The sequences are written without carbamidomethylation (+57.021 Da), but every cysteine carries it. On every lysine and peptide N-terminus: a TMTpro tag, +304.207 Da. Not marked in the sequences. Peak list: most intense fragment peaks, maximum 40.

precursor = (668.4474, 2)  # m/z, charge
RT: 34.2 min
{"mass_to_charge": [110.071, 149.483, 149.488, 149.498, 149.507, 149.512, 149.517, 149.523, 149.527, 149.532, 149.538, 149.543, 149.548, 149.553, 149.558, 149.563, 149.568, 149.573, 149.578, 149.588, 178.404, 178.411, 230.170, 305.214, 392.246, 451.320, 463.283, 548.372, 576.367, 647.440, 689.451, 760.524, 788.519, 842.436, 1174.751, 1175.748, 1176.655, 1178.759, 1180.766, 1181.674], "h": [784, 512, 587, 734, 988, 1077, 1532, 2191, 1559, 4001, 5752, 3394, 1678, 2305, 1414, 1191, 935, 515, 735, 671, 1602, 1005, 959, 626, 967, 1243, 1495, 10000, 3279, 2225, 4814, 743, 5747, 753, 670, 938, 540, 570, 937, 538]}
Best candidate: SALIVPK
Confidence in the match: confident, 99%
Mods: only the fixed ones
Elemental formula: C50[13C]14H112N10[15N]4O15
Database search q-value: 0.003
Taxon: Homo sapiens
Neutral mass: 1334.880 Da
Specificity: one end was not made by the enzyme
Order not shown by the fragments: none
Peak assignments:
m/z 451.320: y1
m/z 548.372: y2
m/z 647.440: y3
m/z 760.524: y4
m/z 392.246: b1
m/z 463.283: b2
m/z 576.367: b3
m/z 689.451: b4
m/z 788.519: b5
m/z 305.214: intact tag

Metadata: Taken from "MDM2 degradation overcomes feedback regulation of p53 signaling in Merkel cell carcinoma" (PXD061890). Sample from Homo sapiens. Proteolysis was carried out with trypsin. The instrument was Orbitrap Fusion Lumos, and the fragmentation method was HCD.